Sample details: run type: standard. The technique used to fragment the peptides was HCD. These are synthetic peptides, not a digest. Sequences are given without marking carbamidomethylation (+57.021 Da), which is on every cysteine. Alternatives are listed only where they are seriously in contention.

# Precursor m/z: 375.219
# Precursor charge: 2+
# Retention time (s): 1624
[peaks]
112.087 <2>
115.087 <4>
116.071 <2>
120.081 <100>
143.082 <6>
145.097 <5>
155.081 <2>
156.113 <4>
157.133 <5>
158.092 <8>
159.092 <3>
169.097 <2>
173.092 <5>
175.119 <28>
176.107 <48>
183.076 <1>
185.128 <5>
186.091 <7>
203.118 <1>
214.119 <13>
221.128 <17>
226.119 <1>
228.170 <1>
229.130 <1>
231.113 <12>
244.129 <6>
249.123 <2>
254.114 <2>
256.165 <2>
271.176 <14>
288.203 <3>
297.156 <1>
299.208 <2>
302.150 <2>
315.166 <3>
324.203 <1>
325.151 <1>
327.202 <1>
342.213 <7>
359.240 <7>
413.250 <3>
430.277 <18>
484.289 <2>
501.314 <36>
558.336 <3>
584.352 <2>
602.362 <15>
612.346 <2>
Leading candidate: FTAAALR
P(correct): 99%
Matched intensity: 80% | Order not fixed by the main ion series: none
Peak labels: immonium R-NH3 = 112.09, AA-CO internal = 115.09, immonium F = 120.08, AA internal = 143.08, TA-CO internal = 145.10, TA-H2O internal = 155.08, AL-CO internal = 157.13, y1-NH3 = 158.09, TA internal = 173.09, y1 = 175.12, AL internal = 185.13, AAA internal = 214.12, a2 = 221.13, TAA-H2O internal = 226.12, b2-H2O = 231.11, TAA internal = 244.13, b2 = 249.12, AAL internal = 256.17, y2-NH3 = 271.18, y2 = 288.20, b3-H2O = 302.15, TAAA internal = 315.17, AAAL internal = 327.20, y3-NH3 = 342.21, y3 = 359.24, y4-NH3 = 413.25, y4 = 430.28, y5-NH3 = 484.29, y5 = 501.31, y6-H2O = 584.35, y6 = 602.36